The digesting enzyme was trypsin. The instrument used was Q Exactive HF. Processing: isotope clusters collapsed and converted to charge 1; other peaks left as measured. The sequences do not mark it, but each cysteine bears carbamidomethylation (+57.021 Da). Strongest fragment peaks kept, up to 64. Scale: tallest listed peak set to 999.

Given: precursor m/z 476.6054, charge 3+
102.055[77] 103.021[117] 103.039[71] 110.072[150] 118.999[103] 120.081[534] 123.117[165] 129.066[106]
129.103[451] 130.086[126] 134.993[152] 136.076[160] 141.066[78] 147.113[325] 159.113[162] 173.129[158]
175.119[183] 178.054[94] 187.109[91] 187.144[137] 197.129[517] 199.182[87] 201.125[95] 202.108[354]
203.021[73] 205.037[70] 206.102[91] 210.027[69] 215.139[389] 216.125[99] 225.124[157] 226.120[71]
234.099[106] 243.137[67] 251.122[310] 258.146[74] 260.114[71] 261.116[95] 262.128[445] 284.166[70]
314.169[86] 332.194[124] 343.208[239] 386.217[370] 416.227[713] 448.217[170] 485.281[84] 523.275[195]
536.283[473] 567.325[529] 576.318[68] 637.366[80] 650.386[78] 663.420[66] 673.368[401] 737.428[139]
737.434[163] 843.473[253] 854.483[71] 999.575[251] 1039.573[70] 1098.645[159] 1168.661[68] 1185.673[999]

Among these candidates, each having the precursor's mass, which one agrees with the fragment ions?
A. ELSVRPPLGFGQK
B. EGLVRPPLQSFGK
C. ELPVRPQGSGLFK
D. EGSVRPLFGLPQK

(A)
Tally of matched b and y ions: 8 for A, 1 for B, 3 for C and 1 for D.

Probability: 0.99
Peak labels:
ion	m/z
y1	147.113
y3	332.194
y5	536.283
y8	843.473
y9	999.575
y10	1098.645
y11	1185.673
b2	243.137
y1-H2O	129.103
y1-NH3	130.086
y2-NH3	258.146
b2-H2O	225.124
b5-H2O	567.325
b5-H2O 2+	284.166
a1	102.055
a2	215.139
internal SVR	343.208
imm(F)	120.081